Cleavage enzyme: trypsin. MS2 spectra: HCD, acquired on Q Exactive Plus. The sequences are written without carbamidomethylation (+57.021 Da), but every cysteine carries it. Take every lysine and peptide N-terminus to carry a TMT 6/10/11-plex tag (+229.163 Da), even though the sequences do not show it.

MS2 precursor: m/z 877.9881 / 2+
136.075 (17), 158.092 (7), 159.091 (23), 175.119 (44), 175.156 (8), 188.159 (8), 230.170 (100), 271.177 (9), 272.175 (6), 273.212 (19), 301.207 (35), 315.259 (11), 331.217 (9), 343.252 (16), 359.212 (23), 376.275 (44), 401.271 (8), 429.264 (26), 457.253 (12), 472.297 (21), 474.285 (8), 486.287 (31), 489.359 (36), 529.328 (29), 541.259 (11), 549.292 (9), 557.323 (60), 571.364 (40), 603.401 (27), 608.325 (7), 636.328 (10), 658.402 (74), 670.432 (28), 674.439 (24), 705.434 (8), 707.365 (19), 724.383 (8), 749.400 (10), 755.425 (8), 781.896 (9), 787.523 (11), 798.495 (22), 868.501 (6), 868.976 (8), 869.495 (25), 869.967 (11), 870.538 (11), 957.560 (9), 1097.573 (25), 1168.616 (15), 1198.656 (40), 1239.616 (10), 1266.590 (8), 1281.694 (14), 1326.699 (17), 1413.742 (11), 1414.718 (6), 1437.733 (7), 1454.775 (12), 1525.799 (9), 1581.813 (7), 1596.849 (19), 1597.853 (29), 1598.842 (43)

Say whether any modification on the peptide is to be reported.
No.

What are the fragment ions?
158.092 → y1-NH3+
159.091 → imm W
175.119 → y1+
230.170 → cleaved tag
271.177 → y2-NH3+
273.212 → a1+
301.207 → b1+
401.271 → a2+
429.264 → b2+
457.253 → y3-NH3+
474.285 → y3+
486.287 → b3+
529.328 → a4+
541.259 → int(PTLND)
557.323 → b4+
658.402 → y5+
755.425 → b6+
868.501 → b7+
868.976 → precursor-H2O++
1097.573 → b9+
1168.616 → b10+
1198.656 → y10+
1281.694 → b11+
1326.699 → y12+
1437.733 → y13-NH3+
1454.775 → y13+

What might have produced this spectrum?
AQGAPTLNDAIWLR, high, 99%

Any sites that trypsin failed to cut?
It has none.

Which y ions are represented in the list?
y1, y3, y5, y10, y12 and y13.

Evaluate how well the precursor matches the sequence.
The m/z calculates to 877.9912, so the error is -3.5 ppm.

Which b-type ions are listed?
b1, b2, b3, b4, b6, b7, b9, b10 and b11.